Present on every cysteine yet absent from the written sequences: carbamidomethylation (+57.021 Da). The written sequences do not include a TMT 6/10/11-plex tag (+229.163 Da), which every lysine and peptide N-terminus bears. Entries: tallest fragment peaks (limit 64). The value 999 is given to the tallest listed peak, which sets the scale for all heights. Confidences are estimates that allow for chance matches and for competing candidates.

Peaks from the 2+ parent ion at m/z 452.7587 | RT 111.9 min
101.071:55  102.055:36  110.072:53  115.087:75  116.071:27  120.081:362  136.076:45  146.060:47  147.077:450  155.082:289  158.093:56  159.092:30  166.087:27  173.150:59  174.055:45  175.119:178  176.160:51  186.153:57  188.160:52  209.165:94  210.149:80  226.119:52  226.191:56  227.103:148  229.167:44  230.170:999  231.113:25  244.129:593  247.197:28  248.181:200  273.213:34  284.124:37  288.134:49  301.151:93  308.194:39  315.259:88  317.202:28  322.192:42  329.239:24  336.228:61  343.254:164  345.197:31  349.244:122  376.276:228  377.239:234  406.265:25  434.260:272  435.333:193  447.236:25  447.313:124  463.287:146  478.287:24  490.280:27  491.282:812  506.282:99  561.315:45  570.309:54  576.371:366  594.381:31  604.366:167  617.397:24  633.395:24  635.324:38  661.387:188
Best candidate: FGGIGPQ (very high)
PTMs: only the fixed ones | Chemical formula: C39[13C]4H66N9[15N]O11 | Calculated mass: 903.5017 Da | Error: +1.3 ppm | Share of listed intensity explained: 66% | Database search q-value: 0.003 | Peptide ends: one end was not made by the enzyme | Order not fixed by the main ion series: none
Identified fragments: Imm-Q at 101.071 | Imm-F at 120.081 | y1 at 147.077 | GP internal at 155.082 | y2-18 at 226.119 | y2-17 at 227.103 | whole tag at 230.170 | y2 at 244.129 | y3-17 at 284.124 | y3 at 301.151 | a1 at 349.244 | b1 at 377.239 | a2 at 406.265 | b2 at 434.260 | a3 at 463.287 | b3 at 491.282 | a4 at 576.371 | b4 at 604.366 | a5 at 633.395 | b5 at 661.387

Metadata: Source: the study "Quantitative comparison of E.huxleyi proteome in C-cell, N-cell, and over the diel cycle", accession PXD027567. Species sampled: Emiliania huxleyi. Cleaved with trypsin. Instrument and fragmentation method: Q Exactive HF, HCD.